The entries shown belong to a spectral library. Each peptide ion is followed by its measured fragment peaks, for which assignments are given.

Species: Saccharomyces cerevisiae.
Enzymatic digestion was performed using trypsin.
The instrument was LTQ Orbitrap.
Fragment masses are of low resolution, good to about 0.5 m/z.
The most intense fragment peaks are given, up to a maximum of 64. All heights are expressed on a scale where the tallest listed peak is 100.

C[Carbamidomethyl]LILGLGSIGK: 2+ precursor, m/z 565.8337
246.13	19	a2
274.17	15	b2
387.30	46	b3
404.30	9	y4
461.48	18	y5
472.14	9	?
491.76	7	?
493.37	29	?
494.12	40	?
498.93	7	?
500.13	19	?
501.47	8	?
503.69	8	?
510.99	7	?
512.14	8	?
517.18	11	?
518.04	16	?
520.24	8	?
521.17	23	?
524.83	9	?
526.93	9	?
527.86	7	?
529.06	30	?
530.08	86	?
532.79	17	?
534.89	22	?
535.92	23	?
537.01	11	?
538.26	9	?
539.34	10	b5-H2O
540.84	25	?
542.08	42	?
543.03	18	?
543.76	20	?
544.64	22	?
545.77	17	?
547.33	100	?
548.24	58	?
549.42	33	?
550.67	44	?
551.50	24	?
552.73	42	?
553.59	41	?
554.28	34	?
555.28	53	?
556.06	42	?
556.95	80	parent-H2O^2
558.13	7	?
578.99	12	?
583.98	10	?
592.19	10	?
594.65	9	?
598.29	10	?
606.37	8	?
630.82	10	?
631.46	43	y7
650.13	8	?
652.28	11	?
670.46	12	b6
689.90	9	?
698.44	7	?
702.27	8	?
744.45	63	y8
857.61	52	y9
Chance of being right: 98%

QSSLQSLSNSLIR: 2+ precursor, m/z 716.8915
288.40	3	y2
371.17	2	?
398.31	2	b4-H2O
399.27	4	b4-NH3
488.33	5	y4
500.49	2	?
526.40	2	?
527.34	4	b5-NH3
544.30	2	b5
580.49	2	?
596.39	4	?
600.39	3	?
602.43	6	y5
614.47	2	?
616.82	6	?
617.52	2	?
642.25	2	?
644.35	2	?
654.53	2	?
665.21	2	?
672.69	4	?
680.10	2	?
681.14	4	?
682.47	2	?
685.71	5	?
686.82	2	?
688.04	2	?
689.52	28	y6
690.73	5	?
693.56	4	?
694.33	7	?
695.42	4	?
696.67	3	?
698.37	13	?
699.32	37	?
700.30	7	?
701.33	7	?
702.40	7	?
703.66	7	?
704.78	6	?
705.83	3	?
706.99	16	?
708.00	100	parent-H2O^2
778.62	2	?
796.59	2	?
802.58	7	y7
803.59	2	y7 isotope
850.18	2	?
876.87	3	?
877.68	3	?
889.61	28	y8
904.62	3	?
980.32	5	?
1015.63	2	?
1017.58	12	y9
1032.74	2	?
1110.39	3	?
1130.62	3	?
1145.61	2	b11
1217.84	3	y11
1240.59	3	?
1241.58	4	?
1258.60	3	b12
1286.49	3	?
Chance of being right: 99%

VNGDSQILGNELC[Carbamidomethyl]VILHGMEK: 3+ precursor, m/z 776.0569
368.12	4	b4-H2O
369.27	4	?
566.39	4	?
583.43	4	?
584.45	4	?
600.43	4	y10^2
601.34	5	?
662.59	4	?
680.26	5	?
694.61	5	?
696.68	4	?
697.34	9	b7-NH3 or y6-NH3
700.40	13	?
704.53	4	?
714.54	6	?
715.74	3	?
721.97	8	y12^2
731.48	11	?
732.49	6	?
733.51	4	?
736.35	6	?
737.34	4	?
739.65	5	?
740.53	5	?
741.96	6	?
743.36	19	y20^3
744.70	5	?
745.65	5	?
746.46	4	?
750.40	53	y13^2 or b14^2
751.04	29	?
751.79	4	?
753.87	8	?
754.72	6	?
755.68	8	?
757.57	11	?
758.68	19	?
759.95	5	?
761.19	14	?
763.39	4	?
764.55	89	?
765.29	9	?
766.65	11	?
807.18	100	y14^2 or b15^2
809.54	7	?
810.50	9	b8-NH3 or y7-NH3
827.48	8	y7 or b8
863.77	51	y15^2 or b16^2
927.84	25	y16^2
971.22	65	y17^2
1024.88	4	?
1028.81	32	y18^2
1048.20	9	y19-H2O^2
1056.97	62	y19^2
1057.66	73	?
1075.70	4	?
1086.62	4	y9
1087.94	4	?
1096.94	38	?
1105.49	4	?
1111.40	5	?
1113.95	7	?
1114.66	6	?
1119.78	8	?
Chance of being right: 99%